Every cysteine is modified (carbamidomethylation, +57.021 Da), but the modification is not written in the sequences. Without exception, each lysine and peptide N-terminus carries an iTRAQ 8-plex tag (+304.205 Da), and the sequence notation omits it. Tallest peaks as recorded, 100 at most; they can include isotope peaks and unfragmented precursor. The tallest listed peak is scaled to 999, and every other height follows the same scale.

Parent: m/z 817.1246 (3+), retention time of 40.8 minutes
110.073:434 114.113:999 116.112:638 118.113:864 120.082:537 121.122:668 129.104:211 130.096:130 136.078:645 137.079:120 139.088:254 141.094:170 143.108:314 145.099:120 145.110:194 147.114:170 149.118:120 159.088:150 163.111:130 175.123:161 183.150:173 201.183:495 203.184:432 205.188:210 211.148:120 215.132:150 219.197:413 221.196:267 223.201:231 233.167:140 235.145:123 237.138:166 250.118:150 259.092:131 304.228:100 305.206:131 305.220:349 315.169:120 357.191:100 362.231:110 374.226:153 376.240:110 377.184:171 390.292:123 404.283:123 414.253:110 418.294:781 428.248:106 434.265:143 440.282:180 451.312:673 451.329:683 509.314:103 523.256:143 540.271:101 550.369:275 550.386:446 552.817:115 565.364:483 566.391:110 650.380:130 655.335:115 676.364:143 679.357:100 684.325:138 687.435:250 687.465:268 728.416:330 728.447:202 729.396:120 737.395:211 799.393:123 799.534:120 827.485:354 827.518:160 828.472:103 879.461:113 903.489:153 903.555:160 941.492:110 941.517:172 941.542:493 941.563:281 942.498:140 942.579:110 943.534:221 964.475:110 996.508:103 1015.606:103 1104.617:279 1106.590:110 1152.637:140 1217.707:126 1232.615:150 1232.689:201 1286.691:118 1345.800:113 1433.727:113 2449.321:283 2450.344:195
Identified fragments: y1+ 451.312; y2+ 550.386; y3+ 687.435; y8+ 1232.689; b1+ 418.294; b2+ 565.364; b3+ 728.416; b4+ 827.485; b5+ 941.542; b6+ 1104.617; b7+ 1217.707; b8-H2O+ 1286.691; b13-H2O++ 941.492; YVN internal 377.184; immonium H 110.073; immonium Y 136.078; tag reporter 114.113; tag reporter 116.112; tag reporter 118.113; tag reporter 121.122
First choice: IFYVNYLSELSEHVK
Confidence: firm
Modified residues: only the fixed ones
Chemical formula: C101[13C]14H177N25[15N]2O31
Bonds covered: 10 of 14
Source protein: Rho GTPase activating protein 1 (ARHGAP1, A0ABI7XR39)
Precursor neutral mass: 2448.352 Da
Residues the ladder does not order: S8-E12

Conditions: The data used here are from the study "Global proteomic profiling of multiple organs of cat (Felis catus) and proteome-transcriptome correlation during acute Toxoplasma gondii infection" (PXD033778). Sampled organism(s): Felis catus. Recorded for this sample: time: 7 days post-infection. The protease used was trypsin. Spectra were acquired on TripleTOF 5600.